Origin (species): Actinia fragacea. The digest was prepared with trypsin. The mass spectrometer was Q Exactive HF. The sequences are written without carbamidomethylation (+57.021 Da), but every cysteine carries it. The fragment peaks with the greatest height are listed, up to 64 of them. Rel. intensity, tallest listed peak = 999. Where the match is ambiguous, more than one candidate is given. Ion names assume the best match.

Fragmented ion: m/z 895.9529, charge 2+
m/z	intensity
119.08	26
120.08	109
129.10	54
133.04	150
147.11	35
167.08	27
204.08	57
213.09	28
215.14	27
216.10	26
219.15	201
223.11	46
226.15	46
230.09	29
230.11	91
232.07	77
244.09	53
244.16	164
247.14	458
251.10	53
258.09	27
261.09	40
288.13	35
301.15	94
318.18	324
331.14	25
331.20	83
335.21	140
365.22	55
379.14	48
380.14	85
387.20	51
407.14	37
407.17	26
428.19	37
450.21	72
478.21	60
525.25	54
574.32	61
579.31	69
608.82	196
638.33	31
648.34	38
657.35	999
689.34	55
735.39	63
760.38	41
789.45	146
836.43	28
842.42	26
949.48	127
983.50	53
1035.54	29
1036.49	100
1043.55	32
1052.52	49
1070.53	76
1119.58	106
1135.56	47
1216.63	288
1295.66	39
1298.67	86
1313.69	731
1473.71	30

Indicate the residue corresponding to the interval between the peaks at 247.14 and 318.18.
The residue mass of alanine (A) is 71.04, which matches the gap of 71.04.

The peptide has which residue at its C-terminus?
Lysine, written K.

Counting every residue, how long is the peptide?
16 residues.

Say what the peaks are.
m/z 657.35: y12++
m/z 1313.69: y12
m/z 247.14: b2
m/z 318.18: b3
m/z 1216.63: y11
m/z 219.15: a2
m/z 608.82: y11++
m/z 244.16: y2
m/z 133.04: immonium C(cam)
m/z 789.45: y7
m/z 949.48: y8
m/z 120.08: immonium F
m/z 1119.58: y10
m/z 331.20: y3
m/z 232.07: internal-AC
m/z 450.21: a4
m/z 579.31: y5
m/z 478.21: b4
m/z 204.08: internal-AC-CO
m/z 365.22: internal-PPGI
m/z 129.10: y1-H2O
m/z 525.25: internal-PPGIC
m/z 379.14: internal-FAC
m/z 226.15: y2-H2O
m/z 648.34: y12-H2O++
m/z 428.19: internal-PGIC
m/z 147.11: y1
m/z 638.33: internal-PGICPI
m/z 1473.71: y13
m/z 230.09: internal-CP-CO
m/z 258.09: internal-CP
m/z 215.14: internal-IT
m/z 842.42: b8
m/z 331.14: internal-GIC

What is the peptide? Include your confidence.
* VFACPPGICPITFSPK [high, 99%]